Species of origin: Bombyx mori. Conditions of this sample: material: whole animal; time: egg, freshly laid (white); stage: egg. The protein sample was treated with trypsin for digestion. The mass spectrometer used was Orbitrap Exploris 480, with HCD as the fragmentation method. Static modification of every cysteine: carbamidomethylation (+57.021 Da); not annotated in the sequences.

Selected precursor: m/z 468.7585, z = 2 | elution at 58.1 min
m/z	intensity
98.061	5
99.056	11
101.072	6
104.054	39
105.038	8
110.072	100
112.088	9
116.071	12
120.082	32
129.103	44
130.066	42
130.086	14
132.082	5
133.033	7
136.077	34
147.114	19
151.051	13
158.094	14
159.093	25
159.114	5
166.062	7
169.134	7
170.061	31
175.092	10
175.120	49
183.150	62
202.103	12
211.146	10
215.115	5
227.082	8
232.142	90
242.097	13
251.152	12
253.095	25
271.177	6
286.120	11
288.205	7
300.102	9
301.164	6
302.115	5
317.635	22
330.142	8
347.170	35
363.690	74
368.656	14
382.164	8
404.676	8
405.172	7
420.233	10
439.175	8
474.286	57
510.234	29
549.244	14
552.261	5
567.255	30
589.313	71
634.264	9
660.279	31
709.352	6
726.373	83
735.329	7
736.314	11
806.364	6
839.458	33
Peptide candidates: {"PLHDWLR": "almost certain, 99%"}
Modified residues: none | Formula: C44H65N13O10 | Theoretical neutral mass: 935.4977 Da | Precursor error: +5.0 ppm | Share of listed intensity explained: 47% | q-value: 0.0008 | Protein's organism: Bombyx mori | Observed mass: 935.502 Da | Order not fixed by the main ion series: none
Marked peaks:
- 175.120: y1
- 288.205: y2
- 474.286: y3
- 589.313: y4
- 726.373: y5
- 363.690: y5^2
- 839.458: y6
- 420.233: y6^2
- 211.146: b2
- 158.094: y1-NH3
- 271.177: y2-NH3
- 709.352: y5-NH3
- 183.150: a2
- 251.152: int LH
- 253.095: int HD
- 302.115: int DW
- 439.175: int HDW
- 552.261: int LHDW
- 110.072: immonium H
- 112.088: immonium R-NH3
- 159.093: immonium W